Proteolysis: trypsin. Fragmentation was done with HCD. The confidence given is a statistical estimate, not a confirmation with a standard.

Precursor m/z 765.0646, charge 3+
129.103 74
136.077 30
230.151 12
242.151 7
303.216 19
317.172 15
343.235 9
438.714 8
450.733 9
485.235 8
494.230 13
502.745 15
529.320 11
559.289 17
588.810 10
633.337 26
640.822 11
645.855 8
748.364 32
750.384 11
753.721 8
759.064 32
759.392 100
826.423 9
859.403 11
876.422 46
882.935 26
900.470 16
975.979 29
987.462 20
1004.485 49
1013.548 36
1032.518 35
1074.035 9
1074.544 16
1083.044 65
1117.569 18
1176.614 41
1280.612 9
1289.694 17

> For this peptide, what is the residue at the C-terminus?
Lysine [K].

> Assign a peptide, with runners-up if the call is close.
KTLWNQELYIQQDNSERK
P(correct): 99%
Competing matches: nothing close

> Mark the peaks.
ion	m/z
precursor-17^3	759.39
y1-18	129.10
y17^2	1083.04
y8	1004.49
y7	876.42
b9	1176.61
b8	1013.55
y16^2	1032.52
precursor-18^3	759.06
y6	748.36
Imm-Y	136.08
y15^2	975.98
y5	633.34
y14^2	882.94
y8-17	987.46
y2	303.22
y9	1117.57
y9^2	559.29
b10	1289.69
y17-17^2	1074.54
b7	900.47
y5^2	317.17
y8^2	502.75
y8-17^2	494.23
b2	230.15
y10^2	640.82
b4	529.32
y7-17	859.40
b9^2	588.81
b17^2	1074.04
b3	343.24
b7^2	450.73
y7^2	438.71
internal-IQ	242.15

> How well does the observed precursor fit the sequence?
The theoretical value, m/z 765.0572, yields a relative error of +9.6 ppm.

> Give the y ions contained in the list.
y2, y5, y6, y7, y8, y9, y10, y14, y15, y16 and y17.